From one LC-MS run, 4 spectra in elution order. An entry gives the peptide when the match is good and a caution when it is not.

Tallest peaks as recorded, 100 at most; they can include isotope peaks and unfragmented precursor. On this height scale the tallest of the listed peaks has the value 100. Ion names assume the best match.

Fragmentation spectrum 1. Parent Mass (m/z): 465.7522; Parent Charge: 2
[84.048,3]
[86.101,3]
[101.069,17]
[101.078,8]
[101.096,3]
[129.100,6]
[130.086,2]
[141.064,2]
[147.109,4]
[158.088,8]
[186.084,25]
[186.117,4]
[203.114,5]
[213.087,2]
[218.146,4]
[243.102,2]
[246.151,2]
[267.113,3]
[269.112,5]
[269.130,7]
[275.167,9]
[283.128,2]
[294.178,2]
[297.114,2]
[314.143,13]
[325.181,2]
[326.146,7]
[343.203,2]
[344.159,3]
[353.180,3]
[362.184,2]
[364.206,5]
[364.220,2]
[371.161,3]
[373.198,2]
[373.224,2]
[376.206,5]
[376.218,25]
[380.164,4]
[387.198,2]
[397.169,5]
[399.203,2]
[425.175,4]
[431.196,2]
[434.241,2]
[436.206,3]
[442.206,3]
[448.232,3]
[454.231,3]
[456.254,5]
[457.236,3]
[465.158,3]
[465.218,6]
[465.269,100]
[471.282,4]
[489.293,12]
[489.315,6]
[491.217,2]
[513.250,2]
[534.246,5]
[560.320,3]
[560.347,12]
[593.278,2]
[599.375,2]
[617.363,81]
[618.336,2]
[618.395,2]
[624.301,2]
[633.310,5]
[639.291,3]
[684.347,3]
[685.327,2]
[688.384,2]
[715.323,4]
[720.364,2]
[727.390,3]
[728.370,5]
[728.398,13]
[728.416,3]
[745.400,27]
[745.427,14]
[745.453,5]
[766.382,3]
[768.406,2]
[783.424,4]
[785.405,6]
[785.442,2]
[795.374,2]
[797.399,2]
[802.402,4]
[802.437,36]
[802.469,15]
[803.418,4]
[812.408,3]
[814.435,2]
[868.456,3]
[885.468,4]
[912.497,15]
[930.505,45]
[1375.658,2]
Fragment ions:
y2 218.146
y3 275.167
y4 376.218
y5 489.293
y6 560.347
y7 617.363
y8 745.427
y9 802.437
b2 186.084
b3 314.143
b4 371.161
b5 442.206
y1-H2O 129.100
y1-NH3 130.086
y5-H2O 471.282
y8-H2O 727.390
y8-NH3 728.398
y8-H2O++ 364.206
y9-NH3 785.405
b3-NH3 297.114
b5-NH3 425.175
b9-H2O 766.382
a1 101.069
parent-NH3++ 457.236
Likeliest peptide: [+57.0215]-AGQGAITGAK
Probability correct: 85%
Other contenders: other (15%)

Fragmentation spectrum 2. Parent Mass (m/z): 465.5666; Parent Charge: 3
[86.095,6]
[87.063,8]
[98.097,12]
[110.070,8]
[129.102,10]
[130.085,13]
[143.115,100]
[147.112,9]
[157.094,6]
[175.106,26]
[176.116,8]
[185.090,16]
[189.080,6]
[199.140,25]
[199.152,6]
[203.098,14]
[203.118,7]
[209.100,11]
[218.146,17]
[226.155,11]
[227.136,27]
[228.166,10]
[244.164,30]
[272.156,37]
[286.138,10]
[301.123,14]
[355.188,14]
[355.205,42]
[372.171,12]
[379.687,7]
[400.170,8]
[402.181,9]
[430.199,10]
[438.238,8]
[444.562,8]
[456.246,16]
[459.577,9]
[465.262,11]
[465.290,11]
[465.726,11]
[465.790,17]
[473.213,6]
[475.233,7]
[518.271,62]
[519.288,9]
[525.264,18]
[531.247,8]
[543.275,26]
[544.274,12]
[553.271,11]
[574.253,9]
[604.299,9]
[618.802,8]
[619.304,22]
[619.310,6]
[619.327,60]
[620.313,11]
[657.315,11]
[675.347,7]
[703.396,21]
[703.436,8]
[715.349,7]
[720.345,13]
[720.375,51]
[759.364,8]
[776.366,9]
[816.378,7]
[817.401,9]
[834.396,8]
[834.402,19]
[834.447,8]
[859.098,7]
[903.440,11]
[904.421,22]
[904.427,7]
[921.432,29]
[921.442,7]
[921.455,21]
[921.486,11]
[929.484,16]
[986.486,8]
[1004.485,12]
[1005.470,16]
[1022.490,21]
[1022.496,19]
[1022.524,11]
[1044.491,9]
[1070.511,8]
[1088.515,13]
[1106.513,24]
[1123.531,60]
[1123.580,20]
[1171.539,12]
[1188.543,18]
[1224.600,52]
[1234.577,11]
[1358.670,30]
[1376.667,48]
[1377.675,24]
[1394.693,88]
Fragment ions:
y1 147.112
y2 218.146
y3 355.205
y4 518.271
y5 619.327
y6 720.375
y7 834.402
y8 921.442
y9 1022.490
y10 1123.531
y11 1224.600
b2 272.156
b7 776.366
y1-H2O 129.102
y1-NH3 130.085
y8-H2O 903.440
y8-NH3 904.421
y9-H2O 1004.485
y9-NH3 1005.470
y10-NH3 1106.513
y10-H2O++ 553.271
b4-H2O 456.246
b5-H2O 543.275
b6-H2O 657.315
b7-NH3 759.364
a1 143.115
a2 244.164
int TYHA 473.213
L/I immonium 86.095
H immonium 110.070
b5-H2O isotope 544.274
Likeliest peptide: [+57.0215]-ITTTSNTTYHAK
Probability correct: 80%
Other contenders: other (20%)

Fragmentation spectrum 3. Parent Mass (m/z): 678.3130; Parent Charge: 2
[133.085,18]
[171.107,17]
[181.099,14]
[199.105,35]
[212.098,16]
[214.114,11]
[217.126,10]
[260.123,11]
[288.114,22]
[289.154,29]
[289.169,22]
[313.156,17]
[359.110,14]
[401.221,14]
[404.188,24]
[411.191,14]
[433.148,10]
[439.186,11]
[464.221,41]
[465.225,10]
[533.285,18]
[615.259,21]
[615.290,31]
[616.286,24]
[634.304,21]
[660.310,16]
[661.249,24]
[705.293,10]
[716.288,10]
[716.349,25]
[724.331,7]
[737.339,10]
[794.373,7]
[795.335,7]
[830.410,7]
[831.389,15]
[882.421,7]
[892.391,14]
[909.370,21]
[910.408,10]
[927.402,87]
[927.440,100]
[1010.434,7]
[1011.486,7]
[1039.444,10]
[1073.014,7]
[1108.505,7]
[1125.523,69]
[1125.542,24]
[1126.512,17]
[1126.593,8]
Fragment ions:
y3 289.169
y4 404.188
y6 615.290
y7 716.349
y9 927.440
y9++ 464.221
y11 1125.523
y9-NH3 910.408
y11-NH3 1108.505
b4-H2O 411.191
b7-NH3 724.331
Likeliest peptide: ETPTPNTPNDGGR
Probability correct: 75%
Other contenders: other (25%)

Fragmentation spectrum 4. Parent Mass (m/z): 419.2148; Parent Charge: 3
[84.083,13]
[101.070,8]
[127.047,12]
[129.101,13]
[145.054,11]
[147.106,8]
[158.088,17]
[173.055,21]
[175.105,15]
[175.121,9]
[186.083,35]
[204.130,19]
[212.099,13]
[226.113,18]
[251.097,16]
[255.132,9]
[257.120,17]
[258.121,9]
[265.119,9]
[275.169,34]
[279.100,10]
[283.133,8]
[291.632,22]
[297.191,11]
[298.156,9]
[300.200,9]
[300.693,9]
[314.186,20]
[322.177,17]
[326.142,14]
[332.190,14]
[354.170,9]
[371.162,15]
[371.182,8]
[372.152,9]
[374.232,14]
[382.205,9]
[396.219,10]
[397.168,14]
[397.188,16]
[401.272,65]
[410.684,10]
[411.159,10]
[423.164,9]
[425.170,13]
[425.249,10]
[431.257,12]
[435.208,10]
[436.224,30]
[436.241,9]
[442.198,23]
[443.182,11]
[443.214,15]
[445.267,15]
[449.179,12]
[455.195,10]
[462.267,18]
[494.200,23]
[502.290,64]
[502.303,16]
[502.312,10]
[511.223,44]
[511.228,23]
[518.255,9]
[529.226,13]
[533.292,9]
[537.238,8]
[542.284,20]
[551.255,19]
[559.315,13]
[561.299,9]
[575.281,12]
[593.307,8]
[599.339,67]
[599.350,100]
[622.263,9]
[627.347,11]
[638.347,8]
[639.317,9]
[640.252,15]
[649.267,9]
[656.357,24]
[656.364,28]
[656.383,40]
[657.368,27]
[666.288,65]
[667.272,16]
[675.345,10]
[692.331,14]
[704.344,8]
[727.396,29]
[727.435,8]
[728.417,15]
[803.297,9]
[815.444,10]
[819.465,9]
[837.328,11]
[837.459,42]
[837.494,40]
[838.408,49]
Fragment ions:
y2 204.130
y3 275.169
y4 374.232
y5 445.267
y6 502.303
y7 599.350
y8 656.364
y9 727.396
b2 186.083
b3 257.120
b4 371.162
b5 442.198
b6 529.226
y1-H2O 129.101
b5-NH3 425.170
b6-H2O 511.228
b8-NH3 640.252
a2 158.088
Likeliest peptide: [+57.0215]-GAANASAGPGAVAGK
Probability correct: 70%
Other contenders: other (30%)

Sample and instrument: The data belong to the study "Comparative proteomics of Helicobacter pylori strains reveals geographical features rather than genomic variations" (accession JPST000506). The sample: organism: Helicobacter pylori. The proteins had been digested by trypsin.